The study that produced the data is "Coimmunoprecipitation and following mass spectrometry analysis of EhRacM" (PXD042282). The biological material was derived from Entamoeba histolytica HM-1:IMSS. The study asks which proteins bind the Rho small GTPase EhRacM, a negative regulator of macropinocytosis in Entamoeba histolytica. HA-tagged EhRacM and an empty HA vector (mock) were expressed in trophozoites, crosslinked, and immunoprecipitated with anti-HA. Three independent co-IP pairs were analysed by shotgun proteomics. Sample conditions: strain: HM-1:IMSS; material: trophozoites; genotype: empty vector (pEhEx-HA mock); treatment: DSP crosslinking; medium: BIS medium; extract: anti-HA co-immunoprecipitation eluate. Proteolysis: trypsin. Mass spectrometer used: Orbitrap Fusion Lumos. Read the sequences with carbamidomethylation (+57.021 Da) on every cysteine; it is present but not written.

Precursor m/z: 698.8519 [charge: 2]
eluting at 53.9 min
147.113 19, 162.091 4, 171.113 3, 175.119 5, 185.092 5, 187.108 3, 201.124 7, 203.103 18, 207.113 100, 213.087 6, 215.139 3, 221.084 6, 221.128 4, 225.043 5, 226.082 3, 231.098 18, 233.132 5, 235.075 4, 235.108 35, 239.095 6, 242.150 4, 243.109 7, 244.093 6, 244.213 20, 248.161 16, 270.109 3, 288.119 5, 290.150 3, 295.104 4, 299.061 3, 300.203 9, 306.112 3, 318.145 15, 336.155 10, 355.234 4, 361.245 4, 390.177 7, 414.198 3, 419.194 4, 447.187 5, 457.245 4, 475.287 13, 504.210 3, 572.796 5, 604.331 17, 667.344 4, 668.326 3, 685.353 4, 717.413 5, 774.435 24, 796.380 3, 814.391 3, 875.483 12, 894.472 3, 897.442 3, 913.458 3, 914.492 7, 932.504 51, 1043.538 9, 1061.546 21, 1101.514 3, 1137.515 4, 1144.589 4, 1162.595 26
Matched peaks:
147.113 → y1
248.161 → y2
361.245 → y3
475.287 → y4
604.331 → y5
717.413 → y6
774.435 → y7
875.483 → y8
932.504 → y9
1061.546 → y10
1162.595 → y11
235.108 → b2
336.155 → b3
914.492 → y9-H2O
1043.538 → y10-H2O
1144.589 → y11-H2O
572.796 → y11-H2O²⁺
318.145 → b3-H2O
447.187 → b4-H2O
504.210 → b5-H2O
207.113 → a2
171.113 → GI internal
203.103 → TE-CO internal
213.087 → TE-H2O internal
215.139 → IT internal
226.082 → EN-H2O internal
231.098 → TE internal
244.093 → EN internal
270.109 → TEG-H2O internal
288.119 → TEG internal
414.198 → GIEN internal
Call: SFTEGTGIENITK, probability 99%
Elemental formula: C60H97N15O23
Monoisotopic mass: 1395.6882 Da
Error: +0.8 ppm
Backbone bonds with an ion: 11 of 12
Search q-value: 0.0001
Protein's organism: Entamoeba histolytica
Measured neutral mass: 1395.689 Da
Stretches of unproven order: S1-F2